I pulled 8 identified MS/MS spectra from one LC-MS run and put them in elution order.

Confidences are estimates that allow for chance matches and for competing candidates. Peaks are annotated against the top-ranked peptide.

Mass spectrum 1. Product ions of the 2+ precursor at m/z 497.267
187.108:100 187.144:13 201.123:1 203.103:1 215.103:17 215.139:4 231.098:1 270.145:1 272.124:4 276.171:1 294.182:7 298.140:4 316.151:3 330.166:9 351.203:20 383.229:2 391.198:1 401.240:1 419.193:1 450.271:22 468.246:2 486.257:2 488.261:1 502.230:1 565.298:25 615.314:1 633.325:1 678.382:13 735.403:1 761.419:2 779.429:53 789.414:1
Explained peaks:
- a2, 187.11
- TI-CO internal, 187.14
- VT internal, 201.12
- b2, 215.10
- TI internal, 215.14
- DVG internal, 272.12
- y2-H2O, 276.17
- y2, 294.18
- b3-H2O, 298.14
- b3, 316.15
- TID internal, 330.17
- y3, 351.20
- DVGF internal, 419.19
- y4, 450.27
- precursor-H2O++, 488.26
- y5, 565.30
- y6, 678.38
- y7-H2O, 761.42
- y7, 779.43
Candidate peptides:
1. DVTIDVGFK, probability 99%
Chemical formula: C45H72N10O15
Backbone bonds with an ion: 6 of 8

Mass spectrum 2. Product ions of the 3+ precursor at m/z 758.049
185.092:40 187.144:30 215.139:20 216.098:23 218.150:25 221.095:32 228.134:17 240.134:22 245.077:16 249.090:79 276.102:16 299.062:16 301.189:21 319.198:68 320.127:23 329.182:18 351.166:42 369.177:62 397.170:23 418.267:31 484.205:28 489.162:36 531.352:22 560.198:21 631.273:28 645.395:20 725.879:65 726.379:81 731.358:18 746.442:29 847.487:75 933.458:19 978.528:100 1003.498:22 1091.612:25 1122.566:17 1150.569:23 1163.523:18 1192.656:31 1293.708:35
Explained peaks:
- b2-CH4SO, 185.09
- IT-CO internal, 187.14
- IT internal, 215.14
- TN internal, 216.10
- y2, 218.15
- a2, 221.10
- NL internal, 228.13
- DE internal, 245.08
- b2, 249.09
- y3-H2O, 301.19
- y3, 319.20
- b3, 320.13
- TNL internal, 329.18
- y4, 418.27
- y5, 531.35
- y6, 645.40
- y7, 746.44
- y8, 847.49
- y9, 978.53
- y10, 1091.61
- b11-H2O, 1163.52
- y11, 1192.66
- y12, 1293.71
Candidate peptides:
1. M[+15.9949]TASSDEKITTIMTTNLVTAK, probability 99%
Chemical formula: C94H166N24O36S2
Backbone bonds with an ion: 13 of 20

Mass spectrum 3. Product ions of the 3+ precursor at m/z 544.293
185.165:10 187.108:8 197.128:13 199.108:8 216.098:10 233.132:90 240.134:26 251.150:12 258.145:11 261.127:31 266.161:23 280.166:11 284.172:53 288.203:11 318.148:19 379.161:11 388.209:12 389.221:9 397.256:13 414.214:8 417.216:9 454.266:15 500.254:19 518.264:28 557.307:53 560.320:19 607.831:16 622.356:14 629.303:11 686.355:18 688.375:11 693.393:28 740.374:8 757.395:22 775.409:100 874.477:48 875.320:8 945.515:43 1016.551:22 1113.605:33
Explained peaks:
- VS internal, 187.11
- b2-CH4SO, 197.13
- TP internal, 199.11
- SQ internal, 216.10
- a2, 233.13
- PAA internal, 240.13
- LH internal, 251.15
- GVT internal, 258.15
- b2, 261.13
- y2-H2O, 266.16
- y2, 284.17
- b3, 318.15
- SQY internal, 379.16
- y6++, 388.21
- a4, 389.22
- y3, 397.26
- YLH internal, 414.21
- b4, 417.22
- b5-CH4SO, 454.27
- b5-H2O, 500.25
- b5, 518.26
- y10++, 557.31
- y4, 560.32
- y11++, 607.83
- b7-CH4SO, 622.36
- b7, 686.36
- y5, 688.38
- b8-CH4SO, 693.39
- b8, 757.40
- y6, 775.41
- y7, 874.48
- y8, 945.52
- y9, 1016.55
- y10, 1113.61
Candidate peptides:
1. M[+15.9949]LGVTPAAVSQYLHK, probability 99%
Chemical formula: C73H119N19O21S
Backbone bonds with an ion: 12 of 14

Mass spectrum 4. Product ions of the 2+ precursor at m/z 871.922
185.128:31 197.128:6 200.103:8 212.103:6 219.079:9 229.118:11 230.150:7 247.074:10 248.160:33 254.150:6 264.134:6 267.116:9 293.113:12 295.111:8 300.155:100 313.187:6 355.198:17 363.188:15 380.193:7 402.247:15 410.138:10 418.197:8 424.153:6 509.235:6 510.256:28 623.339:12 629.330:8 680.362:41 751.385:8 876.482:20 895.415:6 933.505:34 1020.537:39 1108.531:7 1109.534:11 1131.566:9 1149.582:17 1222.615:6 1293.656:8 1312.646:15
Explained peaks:
- b2, 185.13
- PV internal, 197.13
- DM-CO internal, 219.08
- LD internal, 229.12
- y2-H2O, 230.15
- DM internal, 247.07
- y2, 248.16
- GPV internal, 254.15
- MY-CO internal, 267.12
- YE internal, 293.11
- MY internal, 295.11
- b3, 300.16
- y3, 363.19
- DMY internal, 410.14
- MYE internal, 424.15
- y4, 510.26
- y5, 623.34
- PVGLFD internal, 629.33
- y6, 680.36
- y8, 876.48
- y9, 933.51
- y10, 1020.54
- y11-H2O, 1131.57
- y11, 1149.58
- y12, 1312.65
Candidate peptides:
1. ALDMYESGPVGLFDTK, probability 99%
Chemical formula: C78H119N17O26S
Backbone bonds with an ion: 12 of 15

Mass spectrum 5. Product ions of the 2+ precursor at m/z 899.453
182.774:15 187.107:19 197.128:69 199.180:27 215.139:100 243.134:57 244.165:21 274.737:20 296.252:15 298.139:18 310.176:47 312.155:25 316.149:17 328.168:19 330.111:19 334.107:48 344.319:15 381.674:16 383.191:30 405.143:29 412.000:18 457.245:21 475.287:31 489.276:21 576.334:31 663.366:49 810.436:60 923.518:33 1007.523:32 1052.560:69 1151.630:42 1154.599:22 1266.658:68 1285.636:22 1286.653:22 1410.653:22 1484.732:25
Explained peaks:
- a2, 215.14
- b2, 243.13
- SMD internal, 334.11
- b4-H2O, 383.19
- ASMD internal, 405.14
- y5, 475.29
- y6, 576.33
- y7, 663.37
- y8, 810.44
- y9, 923.52
- y10, 1052.56
- y11, 1151.63
- y12, 1266.66
- y14, 1484.73
Candidate peptides:
1. ELASMDVEIFSTGGTLK, probability 99%
Chemical formula: C78H128N18O28S
Backbone bonds with an ion: 10 of 16

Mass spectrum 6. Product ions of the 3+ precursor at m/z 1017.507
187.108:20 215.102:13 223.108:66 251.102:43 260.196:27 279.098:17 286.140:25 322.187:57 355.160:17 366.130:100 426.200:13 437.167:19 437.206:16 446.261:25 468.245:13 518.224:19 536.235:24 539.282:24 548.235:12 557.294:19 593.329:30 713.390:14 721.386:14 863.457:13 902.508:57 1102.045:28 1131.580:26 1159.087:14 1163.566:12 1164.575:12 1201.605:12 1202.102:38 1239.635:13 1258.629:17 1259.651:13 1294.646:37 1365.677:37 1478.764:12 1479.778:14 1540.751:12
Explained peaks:
- a2, 223.11
- b2, 251.10
- y2, 260.20
- DVA internal, 286.14
- b3, 366.13
- y4, 446.26
- b5-H2O, 518.22
- b5, 536.24
- y5, 593.33
- y6, 721.39
- y8, 863.46
- y11, 1163.57
- y11 isotope, 1164.58
- y24++, 1201.61
Candidate peptides:
1. SYDVAISLGDALRPGSIGDANDAAQFGELK, probability 90%
Chemical formula: C132H208N36O47
Backbone bonds with an ion: 10 of 29
Probably co-isolated: AAITEALAYNDGPVLVDFR (2+, m/z 1018.03): y2 322.19, b6 557.29, y8 902.51, y10 1131.58, y11 1294.65, y12 1365.68, y13 1478.76

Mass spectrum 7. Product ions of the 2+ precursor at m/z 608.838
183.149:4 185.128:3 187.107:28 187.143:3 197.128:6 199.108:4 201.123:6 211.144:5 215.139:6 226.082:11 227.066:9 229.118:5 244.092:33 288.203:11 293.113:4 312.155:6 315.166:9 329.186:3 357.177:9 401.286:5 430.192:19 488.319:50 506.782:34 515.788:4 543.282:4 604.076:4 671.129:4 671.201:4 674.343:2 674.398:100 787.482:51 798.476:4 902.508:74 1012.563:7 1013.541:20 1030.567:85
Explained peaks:
- b2, 187.11
- SL internal, 201.12
- DI internal, 229.12
- QD internal, 244.09
- y2, 288.20
- b3, 315.17
- y5-NH3++, 329.19
- QDI internal, 357.18
- y3, 401.29
- b4, 430.19
- y4, 488.32
- y8-H2O++, 506.78
- y8++, 515.79
- b5, 543.28
- y5, 674.40
- y6, 787.48
- y7, 902.51
- y8-H2O, 1012.56
- y8-NH3, 1013.54
- y8, 1030.57
Candidate peptides:
1. SVQDIWSLIR, probability 99%
Chemical formula: C55H89N15O16
Backbone bonds with an ion: 7 of 9

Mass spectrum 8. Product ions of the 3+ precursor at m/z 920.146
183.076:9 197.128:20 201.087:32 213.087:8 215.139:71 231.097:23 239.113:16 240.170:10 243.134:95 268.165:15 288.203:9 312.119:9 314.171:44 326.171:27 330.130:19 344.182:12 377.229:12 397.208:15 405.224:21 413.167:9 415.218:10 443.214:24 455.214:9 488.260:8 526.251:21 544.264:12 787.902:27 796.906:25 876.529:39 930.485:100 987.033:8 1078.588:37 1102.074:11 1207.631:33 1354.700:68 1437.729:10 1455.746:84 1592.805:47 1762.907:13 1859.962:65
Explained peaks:
- EA-H2O internal, 183.08
- EA internal, 201.09
- TE-H2O internal, 213.09
- a2, 215.14
- TE internal, 231.10
- HT internal, 239.11
- b2, 243.13
- IPG internal, 268.17
- y2, 288.20
- EAE-H2O internal, 312.12
- b3, 314.17
- ELT-H2O internal, 326.17
- EAE internal, 330.13
- ELT internal, 344.18
- EIPG internal, 397.21
- PGIH internal, 405.22
- a4, 415.22
- b4, 443.21
- y13-H2O++, 787.90
- y13++, 796.91
- y7, 876.53
- y16++, 930.49
- y17++, 987.03
- y9, 1078.59
- y19++, 1102.07
- y10, 1207.63
- y11, 1354.70
- y12-H2O, 1437.73
- y12, 1455.75
- y13, 1592.81
- y15, 1762.91
- y16, 1859.96
Candidate peptides:
1. IEAELTEIPGIHTFESDTNFLIIR, probability 99%
Chemical formula: C125H196N30O40
Backbone bonds with an ion: 14 of 23

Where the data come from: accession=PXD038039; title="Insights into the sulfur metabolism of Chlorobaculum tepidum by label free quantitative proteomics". Taxon: Chlorobaculum tepidum TLS. Experimental condition: material: whole cell lysate; time: 20 hours post incubation. Protease: trypsin. Ions fragmented via HCD.